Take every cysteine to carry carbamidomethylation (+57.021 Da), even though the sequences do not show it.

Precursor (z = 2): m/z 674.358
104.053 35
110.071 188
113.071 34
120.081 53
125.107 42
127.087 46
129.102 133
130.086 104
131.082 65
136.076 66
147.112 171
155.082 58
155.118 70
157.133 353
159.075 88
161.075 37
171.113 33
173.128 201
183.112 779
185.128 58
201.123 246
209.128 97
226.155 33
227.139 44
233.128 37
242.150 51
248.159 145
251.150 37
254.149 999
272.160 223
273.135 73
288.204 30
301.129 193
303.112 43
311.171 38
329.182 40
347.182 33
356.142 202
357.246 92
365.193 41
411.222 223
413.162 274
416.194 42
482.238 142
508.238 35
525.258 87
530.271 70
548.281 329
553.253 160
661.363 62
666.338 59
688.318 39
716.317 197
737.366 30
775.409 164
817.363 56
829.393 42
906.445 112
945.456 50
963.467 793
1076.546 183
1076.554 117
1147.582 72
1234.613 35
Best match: LSAIGMNIHYTK (0.99)
Modified residues: none | Matched intensity: 76% | Bonds covered: 11 of 11 | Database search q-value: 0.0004 | Protein match: Hydroxyacid dehydrogenase (DASC09_053710, A0AAV5QU55) | Location: 211-222 | Order not shown by the fragments: none
Labelled peaks:
- b3-H2O, 254.149
- y8, 963.467
- b2-H2O, 183.112
- int(AI-CO), 157.133
- y4, 548.281
- b2, 201.123
- y3, 411.222
- b3, 272.160
- a2, 173.128
- int(HY), 301.129
- imm H, 110.071
- y1, 147.112
- y6, 775.409
- y2, 248.159
- y8++, 482.238
- y1-H2O, 129.102
- y9, 1076.554
- y7, 906.445
- y1-NH3, 130.086
- int(SA), 159.075
- int(HY-CO), 273.135
- y10, 1147.582
- y4-H2O, 530.271
- imm Y, 136.076
- int(SA-CO), 131.082
- y5, 661.363
- int(AI), 185.128
- int(AIG), 242.150
- y8-H2O, 945.456
- int(GMN), 303.112
- int(IGMN), 416.194
- int(NIH), 365.193
- int(SAIG), 329.182
- int(IH), 251.150
- imm M, 104.053
- y11, 1234.613
- int(IG), 171.113

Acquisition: Taxon: Saccharomycopsis capsularis. Sample details: strain: NRRL Y-17639; genotype: tRNA-Leu(CAG) deletion; material: cells; treatment: sporulation condition; medium: YM agar; time: 24 days at 25 °C. Digestion: trypsin. The measurements were made on Q Exactive. The peak lists were processed by MaxQuant, which moves fragments of known charge to their 1+ m/z.